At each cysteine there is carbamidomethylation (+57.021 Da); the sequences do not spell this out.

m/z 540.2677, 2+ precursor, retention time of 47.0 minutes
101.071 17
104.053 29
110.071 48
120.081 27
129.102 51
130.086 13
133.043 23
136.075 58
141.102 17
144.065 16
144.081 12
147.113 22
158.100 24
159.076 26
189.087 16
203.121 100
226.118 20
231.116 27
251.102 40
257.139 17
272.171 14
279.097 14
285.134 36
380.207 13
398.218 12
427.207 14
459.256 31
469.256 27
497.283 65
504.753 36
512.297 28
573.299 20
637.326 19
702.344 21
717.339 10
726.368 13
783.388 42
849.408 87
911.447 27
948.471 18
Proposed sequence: MVFENPQSK [highly likely]
Modified residues: none
Chemical formula: C47H74N12O15S
Calculated mass: 1078.5117 Da
Mass error: +8.4 ppm
Matched intensity: 40%
Bond coverage: 6 of 8
Neutral mass: 1078.521 Da
Ion assignments: 101.071 -> immonium Q, 104.053 -> immonium M, 120.081 -> immonium F, 129.102 -> y1-H2O, 130.086 -> y1-NH3, 147.113 -> y1, 203.121 -> a2, 231.116 -> b2, 459.256 -> y4, 573.299 -> y5, 702.344 -> y6, 849.408 -> y7, 948.471 -> y8

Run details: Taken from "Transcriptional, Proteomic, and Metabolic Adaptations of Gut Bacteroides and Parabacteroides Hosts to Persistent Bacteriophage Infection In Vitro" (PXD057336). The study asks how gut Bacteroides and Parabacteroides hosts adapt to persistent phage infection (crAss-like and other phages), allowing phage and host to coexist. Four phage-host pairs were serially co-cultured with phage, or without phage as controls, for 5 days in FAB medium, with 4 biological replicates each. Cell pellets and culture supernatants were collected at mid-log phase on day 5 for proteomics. Protein digestion was performed with trypsin. Data were collected with HCD fragmentation on Orbitrap Exploris 480.